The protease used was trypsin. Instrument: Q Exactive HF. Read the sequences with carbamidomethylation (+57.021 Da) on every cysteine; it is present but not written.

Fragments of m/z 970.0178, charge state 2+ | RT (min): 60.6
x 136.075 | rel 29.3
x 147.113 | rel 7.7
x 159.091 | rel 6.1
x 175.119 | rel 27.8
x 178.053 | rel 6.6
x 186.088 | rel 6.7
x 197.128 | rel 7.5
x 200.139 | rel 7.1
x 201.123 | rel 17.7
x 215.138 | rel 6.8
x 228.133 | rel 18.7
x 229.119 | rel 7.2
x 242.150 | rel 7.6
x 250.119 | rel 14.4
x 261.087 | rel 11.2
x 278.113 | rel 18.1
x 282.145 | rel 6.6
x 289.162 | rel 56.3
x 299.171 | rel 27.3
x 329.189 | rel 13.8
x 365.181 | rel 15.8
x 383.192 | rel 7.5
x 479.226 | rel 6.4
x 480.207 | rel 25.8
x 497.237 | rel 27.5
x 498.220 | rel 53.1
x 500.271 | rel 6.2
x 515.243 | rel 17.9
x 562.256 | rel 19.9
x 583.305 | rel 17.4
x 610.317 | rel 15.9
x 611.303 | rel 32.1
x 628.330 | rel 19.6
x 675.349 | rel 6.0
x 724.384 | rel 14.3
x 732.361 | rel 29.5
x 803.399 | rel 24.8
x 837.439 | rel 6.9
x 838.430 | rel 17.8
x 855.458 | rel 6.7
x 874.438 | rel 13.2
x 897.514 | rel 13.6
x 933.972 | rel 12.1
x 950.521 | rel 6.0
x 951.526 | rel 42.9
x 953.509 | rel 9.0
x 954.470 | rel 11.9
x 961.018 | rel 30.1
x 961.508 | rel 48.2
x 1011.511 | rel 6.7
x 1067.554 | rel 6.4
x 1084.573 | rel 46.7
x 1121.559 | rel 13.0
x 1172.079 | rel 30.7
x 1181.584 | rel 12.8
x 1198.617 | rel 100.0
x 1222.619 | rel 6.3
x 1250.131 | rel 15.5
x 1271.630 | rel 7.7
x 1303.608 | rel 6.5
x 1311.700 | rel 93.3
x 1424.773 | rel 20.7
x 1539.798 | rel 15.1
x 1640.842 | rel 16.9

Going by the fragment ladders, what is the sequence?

Taking the precursor at m/z 970.0178 with its charge of 2+, we get a neutral mass of 1938.021 Da.

The y series is read from the C-terminus and starts from water plus a proton (19.018):
y1 175.119: +156.101 = R
y2 289.162: +114.043 = N
y? 562.256: +273.094 = possibly S + W
y? 675.349: +113.093 = L/I
y? 732.361: +57.012 = G
y? 803.399: +71.038 = A
y? 874.438: +71.039 = A
y? 1084.573: +210.135 = possibly L/I + P
y? 1198.617: +114.044 = N
y? 1311.700: +113.083 = L/I
y? 1424.773: +113.073 = L/I
y? 1539.798: +115.025 = D
y? 1640.842: +101.044 = T
The last y ion falls 298.19 short of MH+, which corresponds to a stretch of undetermined residues

Stepping through the b ions from the N-terminus, beginning from a proton (1.007):
b2 186.088: +185.081 = possibly A + N, or G + Q
b3 299.171: +113.083 = L/I
b5 515.243: +216.072 = possibly D + T, or E + S
b6 628.330: +113.087 = L/I
b8 855.458: +227.128 = possibly A + R, or L/I + N, or Q + V

These steps get as far as [gap 185.081]LTDLLN[gap 210.135]AAGL[gap 273.094]NR, leaving the gaps open. Mass does not tell L from I, so L stands for either.

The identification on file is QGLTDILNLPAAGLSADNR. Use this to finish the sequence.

185.081: QG, 185.080 by calculation
210.135: LP, 210.137 by calculation
273.094: SAD, 273.096 by calculation
The peptide's calculated mass is 1938.017 Da.

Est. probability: 99%
Assigned peaks:
mz,ion
175.119,y1
186.088,b2
197.128,LT-H2O internal
200.139,LN-CO internal
201.123,LS internal
215.138,LT internal
228.133,LN internal
229.119,DI internal
242.150,AGL internal
282.145,b3-NH3
289.162,y2
299.171,b3
383.192,b4-NH3
497.237,b5-H2O
498.220,b5-NH3
515.243,b5
562.256,y5
610.317,b6-H2O
611.303,b6-NH3
628.330,b6
675.349,y6
724.384,b7-NH3
732.361,y7
803.399,y8
837.439,b8-H2O
838.430,b8-NH3
855.458,b8
874.438,y9
950.521,b9-H2O
951.526,b9-NH3
954.470,y10-NH3
961.018,parent-H2O(2+)
961.508,parent-NH3(2+)
1067.554,y11-NH3
1084.573,y11
1181.584,y12-NH3
1198.617,y12
1311.700,y13
1424.773,y14
1539.798,y15
1640.842,y16